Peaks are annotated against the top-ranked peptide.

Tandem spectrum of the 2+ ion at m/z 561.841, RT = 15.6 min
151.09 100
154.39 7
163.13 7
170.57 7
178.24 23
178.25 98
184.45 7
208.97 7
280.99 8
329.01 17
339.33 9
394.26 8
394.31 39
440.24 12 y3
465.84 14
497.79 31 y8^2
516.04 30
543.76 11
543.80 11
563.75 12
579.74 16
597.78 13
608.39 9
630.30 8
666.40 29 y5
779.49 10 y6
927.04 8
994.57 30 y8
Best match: KSQLIIHQR
Assignment confidence: possible, 50%
Runners-up: KSQLLLHQR (possible, 50%)
These differ only by I and L, which have the same mass.

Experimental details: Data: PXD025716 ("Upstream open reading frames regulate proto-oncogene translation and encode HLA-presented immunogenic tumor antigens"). organism=Homo sapiens. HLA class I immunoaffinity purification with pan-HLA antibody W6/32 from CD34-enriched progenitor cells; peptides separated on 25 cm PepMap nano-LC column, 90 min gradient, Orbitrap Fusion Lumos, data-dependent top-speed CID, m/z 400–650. Conditions of this sample: material: CD34-enriched hematopoietic progenitor cells from mobilized blood; clinical group: benign (no hematological malignancy); extract: HLA class I peptides (W6/32 immunoaffinity); method: nano-LC-MS/MS, Orbitrap Fusion Lumos, CID, positive. Data were acquired on peptides that had not been treated with a protease. Fragmented using CID.